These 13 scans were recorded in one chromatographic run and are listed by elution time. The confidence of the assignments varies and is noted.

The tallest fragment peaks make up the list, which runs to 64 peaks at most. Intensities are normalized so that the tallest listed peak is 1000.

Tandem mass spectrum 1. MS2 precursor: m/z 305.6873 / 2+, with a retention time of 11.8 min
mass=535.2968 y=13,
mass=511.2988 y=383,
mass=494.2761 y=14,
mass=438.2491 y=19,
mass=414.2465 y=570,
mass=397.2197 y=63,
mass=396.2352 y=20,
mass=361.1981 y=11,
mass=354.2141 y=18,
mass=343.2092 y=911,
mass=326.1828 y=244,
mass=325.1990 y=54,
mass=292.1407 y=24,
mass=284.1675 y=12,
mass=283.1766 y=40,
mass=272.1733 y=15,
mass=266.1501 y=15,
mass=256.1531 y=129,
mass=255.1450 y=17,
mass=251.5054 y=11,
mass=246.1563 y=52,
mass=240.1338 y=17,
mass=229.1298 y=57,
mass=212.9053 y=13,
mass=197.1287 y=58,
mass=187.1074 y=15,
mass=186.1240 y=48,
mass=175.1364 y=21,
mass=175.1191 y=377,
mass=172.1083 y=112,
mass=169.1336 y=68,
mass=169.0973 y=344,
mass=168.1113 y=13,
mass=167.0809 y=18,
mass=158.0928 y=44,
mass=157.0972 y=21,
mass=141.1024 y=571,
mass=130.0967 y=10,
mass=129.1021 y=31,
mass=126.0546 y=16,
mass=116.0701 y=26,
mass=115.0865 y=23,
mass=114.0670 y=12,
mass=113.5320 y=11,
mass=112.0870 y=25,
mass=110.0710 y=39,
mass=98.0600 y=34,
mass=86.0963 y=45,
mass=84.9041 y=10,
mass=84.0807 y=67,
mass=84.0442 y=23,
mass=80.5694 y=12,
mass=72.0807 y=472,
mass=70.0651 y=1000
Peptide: no peptide assigned
Precursor neutral mass: 609.360 Da

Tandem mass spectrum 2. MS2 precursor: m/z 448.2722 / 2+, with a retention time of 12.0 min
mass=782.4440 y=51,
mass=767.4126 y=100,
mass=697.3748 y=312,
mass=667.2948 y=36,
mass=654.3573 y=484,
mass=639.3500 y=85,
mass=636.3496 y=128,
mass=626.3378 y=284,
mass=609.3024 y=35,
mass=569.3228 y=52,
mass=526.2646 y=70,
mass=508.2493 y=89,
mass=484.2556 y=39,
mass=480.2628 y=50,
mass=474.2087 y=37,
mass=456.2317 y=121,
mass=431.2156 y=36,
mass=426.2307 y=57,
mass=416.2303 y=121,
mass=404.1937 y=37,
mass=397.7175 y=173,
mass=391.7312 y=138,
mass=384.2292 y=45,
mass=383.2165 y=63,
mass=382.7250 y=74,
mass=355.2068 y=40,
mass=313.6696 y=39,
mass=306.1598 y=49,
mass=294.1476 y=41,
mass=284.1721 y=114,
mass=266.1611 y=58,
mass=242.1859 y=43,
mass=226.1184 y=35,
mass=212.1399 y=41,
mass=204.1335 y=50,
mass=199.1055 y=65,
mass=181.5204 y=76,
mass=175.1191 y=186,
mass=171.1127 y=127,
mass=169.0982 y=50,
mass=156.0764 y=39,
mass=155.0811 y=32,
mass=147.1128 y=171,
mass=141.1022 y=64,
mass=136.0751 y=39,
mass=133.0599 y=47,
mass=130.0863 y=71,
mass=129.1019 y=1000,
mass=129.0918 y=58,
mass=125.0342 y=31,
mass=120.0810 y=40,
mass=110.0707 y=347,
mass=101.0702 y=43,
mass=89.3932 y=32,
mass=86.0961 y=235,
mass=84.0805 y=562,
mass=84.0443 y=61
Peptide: LKGIEAHK (confidence 95%)
Theoretical neutral mass: 894.5287 Da
Explained intensity: 56%
Precursor neutral mass: 894.530 Da
Labelled peaks: 147.1128 [y1 +K], 284.1721 [y2 +H], 355.2068 [y3 +A], 484.2556 [y4 +E], 654.3573 [y6 +GI], 782.4440 [y7 +K], 391.7312 [y7(2+)], 242.1859 [b2 +LK], 129.1019 [y1-H2O], 130.0863 [y1-NH3], 266.1611 [y2-H2O], 636.3496 [y6-H2O], 382.7250 [y7-H2O(2+)], 383.2165 [y7-NH3(2+)], 84.0443 [imm E-H2O], 84.0805 [imm K-NH3], 86.0961 [imm L/I], 110.0707 [imm H]

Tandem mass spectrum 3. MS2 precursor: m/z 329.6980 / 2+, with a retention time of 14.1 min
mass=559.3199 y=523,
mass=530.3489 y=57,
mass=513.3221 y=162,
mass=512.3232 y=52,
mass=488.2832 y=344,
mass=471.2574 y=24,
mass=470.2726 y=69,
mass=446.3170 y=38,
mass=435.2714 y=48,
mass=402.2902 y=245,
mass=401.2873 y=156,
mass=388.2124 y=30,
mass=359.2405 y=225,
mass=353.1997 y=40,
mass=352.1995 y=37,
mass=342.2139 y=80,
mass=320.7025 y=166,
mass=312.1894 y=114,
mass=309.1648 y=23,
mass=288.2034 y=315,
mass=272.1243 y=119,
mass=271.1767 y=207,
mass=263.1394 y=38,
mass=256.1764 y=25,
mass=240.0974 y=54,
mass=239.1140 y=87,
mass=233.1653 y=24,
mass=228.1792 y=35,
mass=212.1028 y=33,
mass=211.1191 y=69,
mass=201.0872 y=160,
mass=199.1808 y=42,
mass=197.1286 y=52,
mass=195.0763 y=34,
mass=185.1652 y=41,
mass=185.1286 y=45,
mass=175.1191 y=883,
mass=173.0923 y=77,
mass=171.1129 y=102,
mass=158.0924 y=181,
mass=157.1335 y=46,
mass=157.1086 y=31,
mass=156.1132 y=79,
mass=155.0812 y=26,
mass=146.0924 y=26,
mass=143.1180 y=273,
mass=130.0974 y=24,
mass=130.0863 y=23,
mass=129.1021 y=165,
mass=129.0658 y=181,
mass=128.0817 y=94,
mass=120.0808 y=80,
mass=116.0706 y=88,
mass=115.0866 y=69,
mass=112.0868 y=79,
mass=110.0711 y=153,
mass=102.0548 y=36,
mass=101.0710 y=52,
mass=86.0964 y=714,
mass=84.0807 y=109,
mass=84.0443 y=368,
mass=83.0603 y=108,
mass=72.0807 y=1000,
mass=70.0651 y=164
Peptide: unknown
Precursor neutral mass: 657.381 Da

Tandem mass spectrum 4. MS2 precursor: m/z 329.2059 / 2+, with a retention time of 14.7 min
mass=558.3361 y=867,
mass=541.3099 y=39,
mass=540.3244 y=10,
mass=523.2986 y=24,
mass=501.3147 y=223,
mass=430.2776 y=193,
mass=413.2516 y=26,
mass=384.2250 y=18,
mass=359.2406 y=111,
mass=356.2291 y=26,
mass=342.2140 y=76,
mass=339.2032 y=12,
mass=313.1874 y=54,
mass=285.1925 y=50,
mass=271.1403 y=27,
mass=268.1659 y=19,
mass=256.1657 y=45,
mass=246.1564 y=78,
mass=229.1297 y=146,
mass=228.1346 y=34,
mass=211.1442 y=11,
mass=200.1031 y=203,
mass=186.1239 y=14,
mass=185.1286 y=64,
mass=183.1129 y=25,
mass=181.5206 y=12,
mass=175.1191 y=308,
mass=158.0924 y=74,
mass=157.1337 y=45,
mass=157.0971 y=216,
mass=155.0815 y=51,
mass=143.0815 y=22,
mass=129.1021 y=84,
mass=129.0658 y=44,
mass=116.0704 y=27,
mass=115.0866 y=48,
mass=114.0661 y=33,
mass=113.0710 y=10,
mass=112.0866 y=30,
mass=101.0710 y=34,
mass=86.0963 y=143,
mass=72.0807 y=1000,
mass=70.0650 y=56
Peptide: VGAALAR (confidence 95%)
Theoretical neutral mass: 656.3970 Da
Explained intensity: 91%
Precursor neutral mass: 656.397 Da
Labelled peaks: 175.1191 [y1 +R], 246.1564 [y2 +A], 359.2406 [y3 +L], 430.2776 [y4 +A], 501.3147 [y5 +A], 558.3361 [y6 +G], 157.0971 [b2 +VG], 228.1346 [b3 +A], 158.0924 [y1-NH3], 229.1297 [y2-NH3], 342.2140 [y3-NH3], 413.2516 [y4-NH3], 541.3099 [y6-NH3], 129.1021 [a2], 101.0710 [internal GA-CO], 115.0866 [internal AA-CO], 129.0658 [internal GA], 143.0815 [internal AA], 157.1337 [internal AL-CO], 185.1286 [internal AL], 200.1031 [internal GAA], 256.1657 [internal AAL], 313.1874 [internal GAAL], 72.0807 [imm V], 86.0963 [imm L/I], 112.0866 [imm R-NH3]

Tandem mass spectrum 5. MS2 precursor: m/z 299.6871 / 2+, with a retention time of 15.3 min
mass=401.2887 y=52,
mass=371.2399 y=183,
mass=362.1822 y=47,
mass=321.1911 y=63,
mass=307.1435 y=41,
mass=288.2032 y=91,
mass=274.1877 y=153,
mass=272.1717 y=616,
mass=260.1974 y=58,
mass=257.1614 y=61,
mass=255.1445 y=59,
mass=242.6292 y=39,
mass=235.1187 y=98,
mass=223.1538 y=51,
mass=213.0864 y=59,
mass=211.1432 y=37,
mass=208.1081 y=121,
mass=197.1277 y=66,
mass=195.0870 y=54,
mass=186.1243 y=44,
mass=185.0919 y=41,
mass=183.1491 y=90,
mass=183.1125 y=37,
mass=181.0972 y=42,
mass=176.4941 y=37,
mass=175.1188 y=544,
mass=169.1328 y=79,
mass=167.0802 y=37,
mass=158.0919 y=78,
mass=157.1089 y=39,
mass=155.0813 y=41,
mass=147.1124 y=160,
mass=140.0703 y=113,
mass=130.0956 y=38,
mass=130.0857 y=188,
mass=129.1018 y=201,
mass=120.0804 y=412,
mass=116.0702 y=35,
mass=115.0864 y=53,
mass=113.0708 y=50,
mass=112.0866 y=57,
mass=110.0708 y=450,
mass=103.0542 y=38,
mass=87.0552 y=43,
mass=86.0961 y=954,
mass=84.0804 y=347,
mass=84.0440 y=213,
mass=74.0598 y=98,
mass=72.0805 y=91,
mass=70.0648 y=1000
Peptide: not identified
Precursor neutral mass: 597.360 Da

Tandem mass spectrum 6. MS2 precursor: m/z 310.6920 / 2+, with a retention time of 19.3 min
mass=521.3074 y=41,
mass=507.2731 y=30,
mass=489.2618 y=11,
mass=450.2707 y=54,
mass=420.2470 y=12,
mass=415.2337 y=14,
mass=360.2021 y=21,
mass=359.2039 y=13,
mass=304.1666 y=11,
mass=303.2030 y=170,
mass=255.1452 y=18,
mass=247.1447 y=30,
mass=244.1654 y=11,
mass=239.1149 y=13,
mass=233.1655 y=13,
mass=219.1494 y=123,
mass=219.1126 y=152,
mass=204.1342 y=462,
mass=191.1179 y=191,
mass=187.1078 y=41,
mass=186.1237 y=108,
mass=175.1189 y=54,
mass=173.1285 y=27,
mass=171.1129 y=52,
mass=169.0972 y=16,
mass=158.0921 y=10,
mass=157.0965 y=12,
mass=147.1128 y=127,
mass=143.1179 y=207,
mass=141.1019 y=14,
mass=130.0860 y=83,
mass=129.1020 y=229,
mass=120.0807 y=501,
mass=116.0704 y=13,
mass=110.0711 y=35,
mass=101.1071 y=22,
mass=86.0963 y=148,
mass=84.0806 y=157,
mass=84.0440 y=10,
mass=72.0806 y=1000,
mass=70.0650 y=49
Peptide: unassigned
Precursor neutral mass: 619.369 Da

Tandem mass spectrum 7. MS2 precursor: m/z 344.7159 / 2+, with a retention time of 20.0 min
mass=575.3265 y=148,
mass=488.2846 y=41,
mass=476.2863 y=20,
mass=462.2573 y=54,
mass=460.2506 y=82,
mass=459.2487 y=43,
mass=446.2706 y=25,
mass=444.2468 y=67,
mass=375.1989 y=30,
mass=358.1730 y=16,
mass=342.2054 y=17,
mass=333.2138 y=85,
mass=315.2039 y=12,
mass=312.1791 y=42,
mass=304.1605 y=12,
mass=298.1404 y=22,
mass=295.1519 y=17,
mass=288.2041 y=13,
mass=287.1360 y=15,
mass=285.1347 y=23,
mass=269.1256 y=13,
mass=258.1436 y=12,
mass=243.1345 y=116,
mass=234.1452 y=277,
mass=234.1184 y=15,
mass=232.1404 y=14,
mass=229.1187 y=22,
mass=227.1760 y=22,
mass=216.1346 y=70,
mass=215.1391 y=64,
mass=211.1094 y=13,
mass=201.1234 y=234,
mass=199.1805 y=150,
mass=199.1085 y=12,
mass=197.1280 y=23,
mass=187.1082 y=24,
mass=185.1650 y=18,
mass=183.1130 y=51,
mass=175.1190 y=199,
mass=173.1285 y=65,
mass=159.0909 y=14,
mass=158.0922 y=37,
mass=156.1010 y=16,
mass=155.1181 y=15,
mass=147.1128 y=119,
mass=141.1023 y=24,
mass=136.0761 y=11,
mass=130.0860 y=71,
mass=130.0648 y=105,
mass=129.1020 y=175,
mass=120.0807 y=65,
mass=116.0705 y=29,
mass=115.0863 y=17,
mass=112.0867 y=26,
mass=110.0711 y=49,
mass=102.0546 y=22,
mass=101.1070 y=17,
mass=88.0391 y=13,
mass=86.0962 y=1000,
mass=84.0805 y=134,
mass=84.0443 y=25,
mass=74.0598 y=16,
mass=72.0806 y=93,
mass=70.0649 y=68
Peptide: unknown
Precursor neutral mass: 687.417 Da

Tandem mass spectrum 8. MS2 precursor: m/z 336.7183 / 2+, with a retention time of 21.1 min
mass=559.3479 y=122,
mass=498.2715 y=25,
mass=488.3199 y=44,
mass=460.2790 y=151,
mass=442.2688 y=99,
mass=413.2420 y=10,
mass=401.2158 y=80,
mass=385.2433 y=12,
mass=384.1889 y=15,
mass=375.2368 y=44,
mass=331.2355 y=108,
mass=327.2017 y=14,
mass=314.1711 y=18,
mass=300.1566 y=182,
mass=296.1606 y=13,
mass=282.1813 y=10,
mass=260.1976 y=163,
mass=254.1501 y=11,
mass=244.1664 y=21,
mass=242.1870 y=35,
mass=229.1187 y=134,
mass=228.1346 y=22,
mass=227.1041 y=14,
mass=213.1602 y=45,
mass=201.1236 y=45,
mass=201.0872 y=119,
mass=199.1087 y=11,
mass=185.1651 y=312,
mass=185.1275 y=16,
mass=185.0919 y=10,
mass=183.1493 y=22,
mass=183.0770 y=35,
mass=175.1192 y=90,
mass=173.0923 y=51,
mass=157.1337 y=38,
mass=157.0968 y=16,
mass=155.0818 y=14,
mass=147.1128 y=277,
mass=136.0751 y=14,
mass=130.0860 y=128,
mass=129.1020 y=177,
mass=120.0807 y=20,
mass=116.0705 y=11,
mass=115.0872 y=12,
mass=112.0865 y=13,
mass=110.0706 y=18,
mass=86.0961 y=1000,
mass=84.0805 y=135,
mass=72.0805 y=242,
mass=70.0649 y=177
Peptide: no confident match
Precursor neutral mass: 671.422 Da

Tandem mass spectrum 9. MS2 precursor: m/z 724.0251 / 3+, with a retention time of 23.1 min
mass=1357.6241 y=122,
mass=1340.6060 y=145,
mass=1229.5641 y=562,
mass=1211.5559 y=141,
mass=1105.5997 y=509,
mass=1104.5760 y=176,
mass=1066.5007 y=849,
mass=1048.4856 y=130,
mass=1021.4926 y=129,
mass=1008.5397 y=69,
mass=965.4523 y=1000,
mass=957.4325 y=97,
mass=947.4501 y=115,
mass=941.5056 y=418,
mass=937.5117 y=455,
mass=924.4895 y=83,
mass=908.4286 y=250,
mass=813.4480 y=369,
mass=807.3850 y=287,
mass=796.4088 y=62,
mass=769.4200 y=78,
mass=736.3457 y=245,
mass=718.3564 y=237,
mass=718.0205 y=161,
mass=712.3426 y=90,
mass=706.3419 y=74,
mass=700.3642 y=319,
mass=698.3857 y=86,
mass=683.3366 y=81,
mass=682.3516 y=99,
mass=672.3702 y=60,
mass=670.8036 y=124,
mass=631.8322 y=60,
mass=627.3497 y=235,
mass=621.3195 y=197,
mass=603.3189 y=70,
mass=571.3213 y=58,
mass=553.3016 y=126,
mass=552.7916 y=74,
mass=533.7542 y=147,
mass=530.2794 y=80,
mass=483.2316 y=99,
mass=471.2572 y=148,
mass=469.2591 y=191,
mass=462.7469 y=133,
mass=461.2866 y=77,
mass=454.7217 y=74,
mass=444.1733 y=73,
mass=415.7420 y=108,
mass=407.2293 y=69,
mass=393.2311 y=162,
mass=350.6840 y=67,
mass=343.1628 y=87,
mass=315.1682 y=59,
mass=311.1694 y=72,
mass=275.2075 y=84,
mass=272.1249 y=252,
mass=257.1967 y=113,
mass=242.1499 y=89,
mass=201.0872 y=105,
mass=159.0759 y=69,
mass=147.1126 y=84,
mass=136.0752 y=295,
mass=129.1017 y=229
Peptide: unknown
Precursor neutral mass: 2169.053 Da

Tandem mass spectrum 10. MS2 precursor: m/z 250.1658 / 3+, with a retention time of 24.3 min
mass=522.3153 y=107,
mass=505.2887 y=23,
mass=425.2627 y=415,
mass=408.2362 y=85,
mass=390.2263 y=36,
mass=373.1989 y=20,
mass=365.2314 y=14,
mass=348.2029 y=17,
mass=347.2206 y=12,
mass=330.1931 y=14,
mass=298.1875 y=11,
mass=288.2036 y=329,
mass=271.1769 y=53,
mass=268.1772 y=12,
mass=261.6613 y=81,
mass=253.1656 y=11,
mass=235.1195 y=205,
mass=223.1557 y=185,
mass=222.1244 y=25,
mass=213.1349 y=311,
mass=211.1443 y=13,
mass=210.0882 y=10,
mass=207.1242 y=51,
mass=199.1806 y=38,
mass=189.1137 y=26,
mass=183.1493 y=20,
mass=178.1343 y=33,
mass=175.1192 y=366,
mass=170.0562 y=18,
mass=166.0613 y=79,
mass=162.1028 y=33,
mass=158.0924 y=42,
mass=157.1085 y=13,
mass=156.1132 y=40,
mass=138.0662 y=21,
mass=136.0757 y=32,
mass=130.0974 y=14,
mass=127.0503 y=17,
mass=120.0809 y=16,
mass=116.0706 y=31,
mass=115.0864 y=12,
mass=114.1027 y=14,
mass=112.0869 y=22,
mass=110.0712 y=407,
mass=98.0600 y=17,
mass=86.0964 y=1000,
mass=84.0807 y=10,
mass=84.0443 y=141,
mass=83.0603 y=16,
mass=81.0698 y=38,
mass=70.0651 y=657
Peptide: none found
Precursor neutral mass: 747.476 Da

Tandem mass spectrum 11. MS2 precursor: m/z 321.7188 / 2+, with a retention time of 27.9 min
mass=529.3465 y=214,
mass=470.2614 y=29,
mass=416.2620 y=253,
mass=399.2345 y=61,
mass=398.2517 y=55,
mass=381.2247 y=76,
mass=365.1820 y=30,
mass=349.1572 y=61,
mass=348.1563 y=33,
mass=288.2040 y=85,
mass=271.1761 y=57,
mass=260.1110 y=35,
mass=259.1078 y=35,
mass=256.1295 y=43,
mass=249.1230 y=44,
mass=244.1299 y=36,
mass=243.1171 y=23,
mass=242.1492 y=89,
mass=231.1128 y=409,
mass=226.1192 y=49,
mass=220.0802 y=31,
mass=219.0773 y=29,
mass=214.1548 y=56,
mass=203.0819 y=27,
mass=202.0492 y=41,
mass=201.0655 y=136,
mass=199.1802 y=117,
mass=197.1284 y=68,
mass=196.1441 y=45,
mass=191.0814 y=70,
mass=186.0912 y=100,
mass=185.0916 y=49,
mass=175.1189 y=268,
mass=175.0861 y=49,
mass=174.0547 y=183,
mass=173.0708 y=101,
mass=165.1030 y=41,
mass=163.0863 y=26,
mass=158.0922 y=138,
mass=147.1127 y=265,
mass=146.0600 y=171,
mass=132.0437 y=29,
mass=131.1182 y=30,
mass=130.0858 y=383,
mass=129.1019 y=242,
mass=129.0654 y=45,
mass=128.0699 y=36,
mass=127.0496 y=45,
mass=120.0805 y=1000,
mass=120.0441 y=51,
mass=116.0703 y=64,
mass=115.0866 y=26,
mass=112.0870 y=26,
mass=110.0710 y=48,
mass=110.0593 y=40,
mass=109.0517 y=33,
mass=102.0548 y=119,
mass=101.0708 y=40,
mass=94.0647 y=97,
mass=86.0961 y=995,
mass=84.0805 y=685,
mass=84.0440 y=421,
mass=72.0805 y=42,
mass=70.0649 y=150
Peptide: no confident match
Precursor neutral mass: 641.423 Da

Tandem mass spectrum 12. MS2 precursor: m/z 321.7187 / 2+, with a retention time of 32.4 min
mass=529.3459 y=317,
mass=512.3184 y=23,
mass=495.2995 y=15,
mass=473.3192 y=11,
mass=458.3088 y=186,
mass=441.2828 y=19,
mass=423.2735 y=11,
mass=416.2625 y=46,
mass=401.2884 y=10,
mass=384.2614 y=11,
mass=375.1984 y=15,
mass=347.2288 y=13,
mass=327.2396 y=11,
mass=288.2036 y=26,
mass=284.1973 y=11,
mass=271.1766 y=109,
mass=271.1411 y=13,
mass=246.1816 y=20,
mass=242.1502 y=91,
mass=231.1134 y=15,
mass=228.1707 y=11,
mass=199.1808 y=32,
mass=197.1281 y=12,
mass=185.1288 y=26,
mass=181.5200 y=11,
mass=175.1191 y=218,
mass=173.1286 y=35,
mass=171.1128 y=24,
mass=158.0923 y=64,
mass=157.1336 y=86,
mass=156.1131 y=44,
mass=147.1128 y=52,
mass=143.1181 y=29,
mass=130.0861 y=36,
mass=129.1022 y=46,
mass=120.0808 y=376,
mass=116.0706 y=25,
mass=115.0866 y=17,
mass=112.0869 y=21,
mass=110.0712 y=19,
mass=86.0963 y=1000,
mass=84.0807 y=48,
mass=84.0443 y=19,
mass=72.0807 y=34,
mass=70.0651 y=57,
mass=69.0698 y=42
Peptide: no confident match
Precursor neutral mass: 641.423 Da

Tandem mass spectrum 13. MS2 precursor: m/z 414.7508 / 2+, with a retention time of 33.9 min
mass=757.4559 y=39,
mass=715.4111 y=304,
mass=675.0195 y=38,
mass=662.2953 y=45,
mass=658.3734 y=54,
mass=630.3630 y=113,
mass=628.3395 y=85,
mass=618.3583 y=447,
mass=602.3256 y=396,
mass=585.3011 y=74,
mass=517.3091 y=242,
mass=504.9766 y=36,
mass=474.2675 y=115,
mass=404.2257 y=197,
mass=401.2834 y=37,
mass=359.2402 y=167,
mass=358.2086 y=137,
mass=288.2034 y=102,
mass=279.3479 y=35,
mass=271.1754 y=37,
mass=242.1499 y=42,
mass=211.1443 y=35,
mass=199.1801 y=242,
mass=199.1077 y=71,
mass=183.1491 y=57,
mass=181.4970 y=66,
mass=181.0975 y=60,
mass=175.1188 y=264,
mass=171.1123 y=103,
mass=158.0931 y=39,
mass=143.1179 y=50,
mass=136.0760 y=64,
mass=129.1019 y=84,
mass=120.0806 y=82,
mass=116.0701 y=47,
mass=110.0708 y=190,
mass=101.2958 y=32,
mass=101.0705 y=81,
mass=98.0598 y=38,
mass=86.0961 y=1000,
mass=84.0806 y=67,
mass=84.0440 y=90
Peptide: LLQDAIR (confidence 95%)
Theoretical neutral mass: 827.4865 Da
Explained intensity: 56%
Precursor neutral mass: 827.487 Da
Labelled peaks: 175.1188 [y1 +R], 288.2034 [y2 +I], 359.2402 [y3 +A], 474.2675 [y4 +D], 602.3256 [y5 +Q], 715.4111 [y6 +L], 358.2086 [y6(2+)], 158.0931 [y1-NH3], 271.1754 [y2-NH3], 585.3011 [y5-NH3], 199.1801 [a2], 242.1499 [internal LQ], 84.0440 [imm Q-NH3], 86.0961 [imm L/I], 101.0705 [imm Q]

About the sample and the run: Taxonomy: Toxoplasma gondii ME49. Recorded for this sample: strain: ME49; extract: in-gel tryptic digest. The enzyme used for digestion was trypsin. These spectra were measured on Orbitrap Eclipse.